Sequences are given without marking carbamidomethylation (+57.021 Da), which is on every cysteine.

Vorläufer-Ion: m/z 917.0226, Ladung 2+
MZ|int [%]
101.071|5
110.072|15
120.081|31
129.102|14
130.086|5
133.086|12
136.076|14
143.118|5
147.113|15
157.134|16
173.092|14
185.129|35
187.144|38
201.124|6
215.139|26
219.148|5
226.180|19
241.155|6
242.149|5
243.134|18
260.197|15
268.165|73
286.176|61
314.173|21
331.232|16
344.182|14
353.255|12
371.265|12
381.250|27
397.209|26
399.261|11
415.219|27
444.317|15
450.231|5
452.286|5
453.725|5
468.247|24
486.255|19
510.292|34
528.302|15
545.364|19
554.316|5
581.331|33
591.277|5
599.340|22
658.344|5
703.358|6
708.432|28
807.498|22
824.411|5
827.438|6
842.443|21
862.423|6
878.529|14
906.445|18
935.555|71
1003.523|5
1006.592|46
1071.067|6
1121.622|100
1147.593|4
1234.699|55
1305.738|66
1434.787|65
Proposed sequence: LATIEALDAGAVYTLALK
Probability: 0.99
Modifications: none
Calculated mass: 1832.0295 Da
Explained intensity: 79%
Bond coverage: 16 of 17
Species: Homo sapiens
Observed mass: 1832.031 Da
Assigned peaks:
147.113 y1
260.197 y2
331.232 y3
444.317 y4
545.364 y5
708.432 y6
807.498 y7
878.529 y8
935.555 y9
1006.592 y10
1121.622 y11
1234.699 y12
1305.738 y13
1434.787 y14
185.129 b2
286.176 b3
399.261 b4
528.302 b5
599.340 b6
827.438 b8
129.102 y1-18
130.086 y1-17
268.165 b3-18
381.250 b4-18
510.292 b5-18
581.331 b6-18
157.134 a2
371.265 a4
173.092 internal AT
187.144 internal TI-28
215.139 internal TI
243.134 internal IE
314.173 internal IEA
344.182 internal TIE
415.219 internal ATIE
136.076 Y immonium

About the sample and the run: The sample was taken from Homo sapiens. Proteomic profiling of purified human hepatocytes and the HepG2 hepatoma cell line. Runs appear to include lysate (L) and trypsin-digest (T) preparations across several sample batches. Sample details: method: Q Exactive, LC-MS/MS. Spectra were acquired by HCD fragmentation.